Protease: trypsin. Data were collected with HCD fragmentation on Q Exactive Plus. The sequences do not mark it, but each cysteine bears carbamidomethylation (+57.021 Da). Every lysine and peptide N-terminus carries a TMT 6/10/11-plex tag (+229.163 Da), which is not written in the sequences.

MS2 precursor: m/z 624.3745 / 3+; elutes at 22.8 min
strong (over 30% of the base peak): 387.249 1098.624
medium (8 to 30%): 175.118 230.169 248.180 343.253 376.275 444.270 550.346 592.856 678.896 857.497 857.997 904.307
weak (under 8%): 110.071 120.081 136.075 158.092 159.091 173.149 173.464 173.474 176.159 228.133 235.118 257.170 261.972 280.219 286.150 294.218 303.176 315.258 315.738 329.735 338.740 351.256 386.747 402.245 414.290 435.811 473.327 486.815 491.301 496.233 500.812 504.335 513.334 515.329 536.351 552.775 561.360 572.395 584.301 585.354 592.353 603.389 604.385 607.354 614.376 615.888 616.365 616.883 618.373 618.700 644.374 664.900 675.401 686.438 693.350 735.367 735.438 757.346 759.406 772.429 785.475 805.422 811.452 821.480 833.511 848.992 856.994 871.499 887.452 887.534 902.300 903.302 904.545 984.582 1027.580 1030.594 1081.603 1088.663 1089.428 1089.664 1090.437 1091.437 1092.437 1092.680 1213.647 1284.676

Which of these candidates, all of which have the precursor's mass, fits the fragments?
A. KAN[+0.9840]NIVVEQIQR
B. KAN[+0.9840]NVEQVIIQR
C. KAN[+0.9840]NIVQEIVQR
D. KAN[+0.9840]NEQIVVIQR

Select C (KAN[+0.9840]NIVQEIVQR).

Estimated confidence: 99%
Fragment assignments: y1 175.12, y2 303.18, y3 402.25, y4 515.33, y5 644.37, y6 772.43, y7 871.50, y8 984.58, y9 1098.62, y10 1213.65, y11 1284.68, b1++ 294.22, b2++ 329.74, b3++ 387.25, b4 887.53, b4++ 444.27, b5++ 500.81, b6++ 550.35, b7++ 614.38, b8++ 678.90, b9++ 735.44, y1-NH3 158.09, y2-NH3 286.15, y9-NH3 1081.60, precursor-H2O+++ 618.37, precursor-NH3+++ 618.70, int(NI) 228.13, intact tag 230.17